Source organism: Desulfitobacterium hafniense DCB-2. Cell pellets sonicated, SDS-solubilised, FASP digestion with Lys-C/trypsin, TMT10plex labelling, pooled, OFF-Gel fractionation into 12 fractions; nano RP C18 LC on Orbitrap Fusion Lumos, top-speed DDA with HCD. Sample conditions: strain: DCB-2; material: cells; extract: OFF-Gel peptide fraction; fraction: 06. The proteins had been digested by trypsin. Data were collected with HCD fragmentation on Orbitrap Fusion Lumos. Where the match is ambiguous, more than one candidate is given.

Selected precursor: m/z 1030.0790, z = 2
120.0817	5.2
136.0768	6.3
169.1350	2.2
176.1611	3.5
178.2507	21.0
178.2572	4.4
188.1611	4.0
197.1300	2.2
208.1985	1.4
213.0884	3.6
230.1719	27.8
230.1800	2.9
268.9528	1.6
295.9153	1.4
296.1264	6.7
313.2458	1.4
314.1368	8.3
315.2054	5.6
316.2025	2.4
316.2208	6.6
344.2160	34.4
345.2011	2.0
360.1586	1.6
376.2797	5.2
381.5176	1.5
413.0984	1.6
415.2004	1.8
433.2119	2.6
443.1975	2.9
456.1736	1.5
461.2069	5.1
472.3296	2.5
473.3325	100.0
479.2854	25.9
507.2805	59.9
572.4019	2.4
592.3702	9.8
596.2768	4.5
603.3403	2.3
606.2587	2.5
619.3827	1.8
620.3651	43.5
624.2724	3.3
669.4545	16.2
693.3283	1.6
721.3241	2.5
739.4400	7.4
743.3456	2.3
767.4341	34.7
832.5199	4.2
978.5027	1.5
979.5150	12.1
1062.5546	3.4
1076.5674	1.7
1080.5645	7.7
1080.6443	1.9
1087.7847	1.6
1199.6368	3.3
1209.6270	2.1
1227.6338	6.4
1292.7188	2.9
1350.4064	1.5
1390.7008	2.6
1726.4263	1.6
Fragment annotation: 376.2797 (y1) | 473.3325 (y2) | 572.4019 (y3) | 669.4545 (y4) | 832.5199 (y5) | 1080.6443 (y7) | 1292.7188 (y9) | 344.2160 (b1) | 507.2805 (b2) | 620.3651 (b3) | 767.4341 (b4) | 979.5150 (b6) | 1080.5645 (b7) | 1227.6338 (b8) | 1390.7008 (b9) | 603.3403 (b3-NH3) | 1062.5546 (b7-H2O) | 1209.6270 (b8-H2O) | 316.2208 (a1) | 479.2854 (a2) | 592.3702 (a3) | 739.4400 (a4) | 1199.6368 (a8) | 169.1350 (int(PV-CO)) | 197.1300 (int(PV)) | 213.0884 (int(PD)) | 296.1264 (int(PDT-H2O)) | 314.1368 (int(PDT)) | 360.1586 (int(FPD)) | 461.2069 (int(FPDT)) | 624.2724 (int(PDTFY)) | 721.3241 (int(PDTFYP)) | 120.0817 (imm. F) | 136.0768 (imm. Y) | 230.1719 (whole tag)
Suggested sequence: [TMT6plex]-NYIFPDTFYPVPK[TMT6plex]
Estimated confidence: high
Modified residues: a TMT 6/10/11-plex tag on the N-terminus and a TMT 6/10/11-plex tag on K13
Molecular formula: C96[13C]8H149N17[15N]2O24
Calculated mass: 2058.1232 Da
Precursor mass error: +9.8 ppm
Explained intensity: 84%
Cleavages seen: 11 of 12
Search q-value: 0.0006